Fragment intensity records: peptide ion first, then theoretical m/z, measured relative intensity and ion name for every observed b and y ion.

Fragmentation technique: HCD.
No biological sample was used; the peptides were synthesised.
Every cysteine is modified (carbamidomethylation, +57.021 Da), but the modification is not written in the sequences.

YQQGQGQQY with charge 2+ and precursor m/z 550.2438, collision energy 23
182.081 98 y1
292.129 81 b2
310.140 85 y2
420.188 51 b3
438.198 6 y3
477.209 28 b4
495.220 39 y4
605.268 100 b5
623.278 8 y5
662.289 18 b6
680.300 27 y6
790.348 66 b7
808.358 9 y7
918.406 70 b8

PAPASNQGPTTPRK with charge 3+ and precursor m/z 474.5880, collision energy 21
169.097 27 b2
350.211 4 y6(2+)
378.722 4 y7(2+)
543.289 2 y10(2+)
578.807 4 y11(2+)
627.333 100 y12(2+)
662.852 8 y13(2+)
699.415 5 y6
756.436 4 y7

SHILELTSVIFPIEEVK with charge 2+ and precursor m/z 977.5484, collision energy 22
147.113 5 y1
225.098 38 b2
246.181 8 y2
338.182 55 b3
375.224 7 y3
451.266 28 b4
504.266 10 y4
580.309 44 b5
693.393 60 b6
714.403 75 y6
794.441 38 b7
854.961 2 b15(2+)
861.472 97 y7
881.473 20 b8
904.496 8 b16(2+)
934.032 2 y16(2+)
974.556 100 y8
980.541 38 b9
1073.624 32 y9
1093.625 70 b10
1160.656 42 y10
1240.694 34 b11
1261.704 45 y11
1374.788 21 y12
1450.830 3 b13
1503.830 17 y13
1579.873 3 b14
1616.915 21 y14
1708.916 4 b15
1729.999 11 y15

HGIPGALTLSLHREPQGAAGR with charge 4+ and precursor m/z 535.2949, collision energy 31
175.119 2 y1
195.088 9 b2
267.145 2 b6(2+)
308.172 18 b3
360.188 10 y10(3+)
374.211 12 b8(2+)
374.215 12 y4
397.883 3 y11(3+)
426.894 9 y12(3+)
431.236 2 y5
462.246 10 b5
464.588 8 y13(3+)
471.249 14 y9(2+)
498.271 3 y14(3+)
533.283 41 b6
539.779 37 y10(2+)
596.321 27 y11(2+)
611.003 28 y18(3+)
639.837 100 y12(2+)
646.367 21 b7
656.347 10 y7
696.379 57 y13(2+)
746.903 58 y14(2+)
747.415 41 b8
803.445 9 y15(2+)
867.474 8 y17(2+)
916.000 2 y18(2+)

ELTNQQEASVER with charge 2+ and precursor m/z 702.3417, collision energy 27
175.119 23 y1
243.134 34 b2
304.162 42 y2
344.182 8 b3
403.230 28 y3
409.704 1 y7(2+)
458.225 9 b4
473.733 14 y8(2+)
490.262 72 y4
530.755 20 y9(2+)
561.299 82 y5
581.278 50 y10(2+)
586.283 14 b5
637.820 7 y11(2+)
690.342 93 y6
714.342 5 b6
818.400 100 y7
843.384 3 b7
914.421 2 b8
946.459 42 y8
1001.453 1 b9
1060.502 38 y9
1100.522 1 b10
1161.549 35 y10
1229.564 1 b11

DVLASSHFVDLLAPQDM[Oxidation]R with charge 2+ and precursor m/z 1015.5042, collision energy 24
322.154 47 y2
328.187 18 b3
662.293 100 y5
710.347 18 b7
729.364 11 y12(2+)
733.330 60 y6
772.880 13 y13(2+)
816.396 21 y14(2+)
846.414 32 y7
851.914 33 y15(2+)
857.415 34 b8
908.457 19 y16(2+)
956.484 32 b9
957.991 24 y17(2+)
959.498 31 y8
1071.510 38 b10
1074.525 31 y9
1173.593 31 y10
1184.595 22 b11
1297.679 54 b12
1320.662 29 y11
1368.716 87 b13
1457.721 14 y12
1708.854 30 b16

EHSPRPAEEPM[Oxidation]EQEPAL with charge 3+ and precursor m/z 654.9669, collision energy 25
132.102 7 y1
203.139 5 y2
267.109 7 b2
300.192 70 y3
354.141 3 b3
429.234 3 y4
452.717 1 b8(2+)
517.239 3 b9(2+)
565.765 1 b10(2+)
607.295 1 b5
639.283 8 b11(2+)
703.804 12 b12(2+)
767.833 21 b13(2+)
775.385 1 b7
832.354 100 b14(2+)
833.371 36 y7
880.881 2 b15(2+)
904.427 2 b8
916.399 15 b16(2+)
930.424 1 y8
1033.470 6 b9
1259.546 1 y11
1277.558 1 b11
1406.600 1 b12

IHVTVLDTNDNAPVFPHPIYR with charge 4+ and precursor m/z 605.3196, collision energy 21
251.150 2 b2
343.193 2 y5(2+)
375.878 16 y9(3+)
399.557 2 y10(3+)
440.250 3 b8(2+)
465.253 7 y7(2+)
497.272 2 b9(2+)
513.928 6 y13(3+)
514.787 2 y8(2+)
547.611 5 y14(3+)
548.319 2 y4
550.335 8 b5
554.785 8 b10(2+)
563.314 100 y9(2+)
598.832 27 y10(2+)
611.807 5 b11(2+)
647.325 23 b12(2+)
655.854 24 y11(2+)
663.419 10 b6
713.367 20 y12(2+)
723.376 2 y19(3+)
770.389 11 y13(2+)
778.446 12 b7
782.431 6 y6
820.913 4 y14(2+)
879.493 7 b8
993.536 2 b9

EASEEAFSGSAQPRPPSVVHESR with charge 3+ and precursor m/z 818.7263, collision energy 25
175.119 1 y1
201.087 9 b2
262.151 5 y2
288.119 5 b3
417.162 12 b4
504.267 2 y9(2+)
546.204 8 b5
582.318 1 y10(2+)
617.241 10 b6
630.844 32 y11(2+)
694.873 10 y12(2+)
730.392 10 y13(2+)
764.310 5 b7
773.908 12 y14(2+)
802.419 49 y15(2+)
845.935 100 y16(2+)
851.342 2 b8
910.474 2 y8
919.469 87 y17(2+)
954.987 63 y18(2+)
995.395 1 b10
1007.527 3 y9
1019.509 35 y19(2+)
1066.432 1 b11
1084.030 10 y20(2+)
1097.014 1 b21(2+)
1127.546 16 y21(2+)
1163.065 1 y22(2+)
1194.491 2 b12

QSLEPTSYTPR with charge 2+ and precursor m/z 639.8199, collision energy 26
175.119 1 y1
216.098 10 b2
272.172 6 y2
329.182 8 b3
362.685 1 y6(2+)
373.219 5 y3
411.211 30 y7(2+)
458.225 13 b4
475.733 1 y8(2+)
536.283 4 y4
623.315 7 y5
724.362 5 y6
821.415 100 y7
950.458 18 y8
1063.542 13 y9
1150.574 4 y10